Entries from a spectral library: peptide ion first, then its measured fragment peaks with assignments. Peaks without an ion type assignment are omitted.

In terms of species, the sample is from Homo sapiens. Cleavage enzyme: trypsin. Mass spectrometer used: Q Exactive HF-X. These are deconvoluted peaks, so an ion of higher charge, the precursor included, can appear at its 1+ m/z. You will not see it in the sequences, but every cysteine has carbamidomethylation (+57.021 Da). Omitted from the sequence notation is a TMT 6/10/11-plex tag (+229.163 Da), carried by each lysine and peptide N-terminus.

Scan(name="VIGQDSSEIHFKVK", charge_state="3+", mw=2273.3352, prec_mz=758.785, msms={101.071: (3, "Imm-Q"), 102.055: (5, "Imm-E"), 110.072: (28, "Imm-H"), 120.081: (3, "Imm-F"), 186.088: (2, "internal-GQ"), 199.072: (2, "internal-SE-H2O"), 217.083: (2, "internal-SE"), 230.171: (100, "tag ion"), 251.150: (2, "internal-IH"), 301.115: (2, "internal-GQD"), 301.245: (27, "a1"), 329.240: (46, "b1"), 376.277: (34, "y1"), 414.329: (4, "a2"), 442.324: (19, "b2"), 475.345: (16, "y2"), 499.346: (6, "b3"), 599.410: (2, "a4"), 627.405: (5, "b4"), 642.395: (2, "internal-HFK"), 742.432: (19, "b5"), 829.465: (5, "b6"), 832.605: (17, "y3"), 898.485: (4, "b7-H2O"), 916.498: (3, "b7"), 979.673: (23, "y4"), 1017.544: (6, "a8"), 1045.540: (24, "b8"), 1116.733: (38, "y5"), 1130.628: (2, "a9"), 1158.624: (12, "b9"), 1229.817: (16, "y6"), 1267.682: (2, "a10"), 1295.681: (9, "b10"), 1358.861: (2, "y7"), 1442.756: (3, "b11"), 1445.891: (3, "y8"), 1532.925: (17, "y9"), 1647.953: (5, "y10"), 1772.017: (2, "a12"), 1800.012: (8, "b12"), 1833.031: (12, "y12"), 1899.083: (3, "b13"), 1929.101: (2, "y13-NH3"), 1946.117: (14, "y13")})
Confidence in the match: 99%